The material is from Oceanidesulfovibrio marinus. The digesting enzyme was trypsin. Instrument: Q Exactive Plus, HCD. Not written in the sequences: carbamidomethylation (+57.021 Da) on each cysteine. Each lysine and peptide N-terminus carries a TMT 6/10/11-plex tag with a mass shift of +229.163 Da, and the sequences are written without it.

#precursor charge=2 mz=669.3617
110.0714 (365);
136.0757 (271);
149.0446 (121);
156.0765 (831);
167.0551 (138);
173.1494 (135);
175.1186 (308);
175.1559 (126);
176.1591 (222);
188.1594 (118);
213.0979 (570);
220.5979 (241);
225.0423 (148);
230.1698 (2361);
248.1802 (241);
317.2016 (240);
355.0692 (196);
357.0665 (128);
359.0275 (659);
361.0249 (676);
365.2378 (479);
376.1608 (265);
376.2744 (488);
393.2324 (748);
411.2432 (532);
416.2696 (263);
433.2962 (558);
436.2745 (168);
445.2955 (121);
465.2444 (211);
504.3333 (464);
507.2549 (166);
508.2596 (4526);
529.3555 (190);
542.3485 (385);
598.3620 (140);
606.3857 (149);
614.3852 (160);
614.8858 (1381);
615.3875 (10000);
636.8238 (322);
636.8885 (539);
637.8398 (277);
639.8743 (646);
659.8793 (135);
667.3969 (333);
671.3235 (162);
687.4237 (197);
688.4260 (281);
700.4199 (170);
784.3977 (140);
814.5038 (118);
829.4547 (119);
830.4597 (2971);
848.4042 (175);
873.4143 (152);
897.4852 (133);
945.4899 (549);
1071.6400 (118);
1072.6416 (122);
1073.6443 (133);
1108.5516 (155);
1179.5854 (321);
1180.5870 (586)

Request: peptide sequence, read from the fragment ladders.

The precursor ion at m/z 669.3617 carries charge 2+, so its neutral mass is 1336.709 Da.

The y ions, taken from the C-terminus, build up from water plus a proton (19.018):
y1 376.2744: +357.2566 = K(+229.16)
y2 433.2962: +57.0218 = G
y3 504.3333: +71.0371 = A
y4 667.3969: +163.0636 = Y
y5 830.4597: +163.0628 = Y
y6 945.4899: +115.0302 = a mass that would fit D
The last y ion falls 392.23 short of MH+, which corresponds to Y with the terminal +229.16

From a start of one proton (1.007), the b ions read from the N-terminal end:
b1 393.2324: +392.2251 = Y with the terminal +229.16
b2 508.2596: +115.0272 = a mass that would fit D
b3 671.3235: +163.0639 = Y

So far the sequence reads Y[gap 115.0272]YYAGK, with masses in place of the unread parts.

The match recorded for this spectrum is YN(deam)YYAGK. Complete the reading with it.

N(deam) accounts for the 115.0272 gap (calc. 115.027).
Total: 1336.707 Da calculated, 1336.709 Da from the precursor.

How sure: 0.99
Peaks accounted for: immonium Y (136.08); tag ion (230.17); a1 (365.24); y1 (376.27); b1 (393.23); y2-NH3 (416.27); y2 (433.30); y3 (504.33); b2 (508.26); y4 (667.40); b3 (671.32); y5 (830.46); y6 (945.49)